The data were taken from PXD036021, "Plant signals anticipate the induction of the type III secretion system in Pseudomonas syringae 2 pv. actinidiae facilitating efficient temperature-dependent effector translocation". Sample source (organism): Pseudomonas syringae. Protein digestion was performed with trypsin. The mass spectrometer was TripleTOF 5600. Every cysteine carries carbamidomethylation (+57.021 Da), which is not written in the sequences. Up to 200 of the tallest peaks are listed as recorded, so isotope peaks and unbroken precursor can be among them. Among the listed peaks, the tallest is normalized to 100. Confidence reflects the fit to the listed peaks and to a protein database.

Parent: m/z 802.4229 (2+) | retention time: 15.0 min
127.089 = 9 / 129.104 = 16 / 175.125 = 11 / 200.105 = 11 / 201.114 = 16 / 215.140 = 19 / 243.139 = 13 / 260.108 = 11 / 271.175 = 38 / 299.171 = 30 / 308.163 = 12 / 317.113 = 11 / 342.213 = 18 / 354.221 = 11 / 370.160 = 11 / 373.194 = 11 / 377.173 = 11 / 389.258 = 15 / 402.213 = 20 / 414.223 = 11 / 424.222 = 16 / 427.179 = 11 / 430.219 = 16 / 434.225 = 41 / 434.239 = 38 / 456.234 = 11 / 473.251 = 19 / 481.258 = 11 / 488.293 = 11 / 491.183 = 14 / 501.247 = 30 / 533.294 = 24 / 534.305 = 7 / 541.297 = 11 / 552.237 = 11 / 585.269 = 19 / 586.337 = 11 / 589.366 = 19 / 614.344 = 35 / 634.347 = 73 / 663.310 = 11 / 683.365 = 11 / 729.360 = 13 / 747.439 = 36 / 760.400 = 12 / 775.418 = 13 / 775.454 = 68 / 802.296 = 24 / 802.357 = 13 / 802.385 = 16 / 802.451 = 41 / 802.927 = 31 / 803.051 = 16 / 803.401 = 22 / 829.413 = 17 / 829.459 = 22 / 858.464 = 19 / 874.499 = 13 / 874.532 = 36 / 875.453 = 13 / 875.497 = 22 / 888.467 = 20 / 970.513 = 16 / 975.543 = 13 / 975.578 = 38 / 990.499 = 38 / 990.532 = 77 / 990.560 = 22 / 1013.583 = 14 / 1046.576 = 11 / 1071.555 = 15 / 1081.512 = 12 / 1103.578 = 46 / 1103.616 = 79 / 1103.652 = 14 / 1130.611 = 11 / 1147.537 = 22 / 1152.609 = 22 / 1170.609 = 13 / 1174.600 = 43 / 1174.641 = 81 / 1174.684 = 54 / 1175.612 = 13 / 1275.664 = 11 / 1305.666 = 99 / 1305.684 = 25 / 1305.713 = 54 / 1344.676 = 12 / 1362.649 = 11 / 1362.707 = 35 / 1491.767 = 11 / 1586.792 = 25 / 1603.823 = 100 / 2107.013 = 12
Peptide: AAGVMALDQITVSATR
Assignment confidence: 90%
Formula: C67H118N20O23S | Precursor mass error: -5.4 ppm | Share of listed intensity explained: 30% | Cleavages seen: 10 of 15 | Source protein: TonB-dependent hemoglobin/transferrin/lactoferrin family receptor (YA0595_16775, A0AAW4E2M3) | Residues: 124-139 | Precursor neutral mass: 1602.831 Da
Matched peaks: 200.105 b3 | 299.171 b4 | 430.219 b5 | 434.239 y4 | 501.247 b6 | 533.294 y5 | 586.337 a7 | 614.344 b7 | 634.347 y6 | 729.360 b8 | 747.439 y7 | 858.464 y8-NH3 | 875.497 y8 | 970.513 b10 | 990.532 y9 | 1071.555 b11 | 1103.616 y10 | 1152.609 b12-H2O | 1170.609 b12 | 1174.641 y11 | 1305.684 y12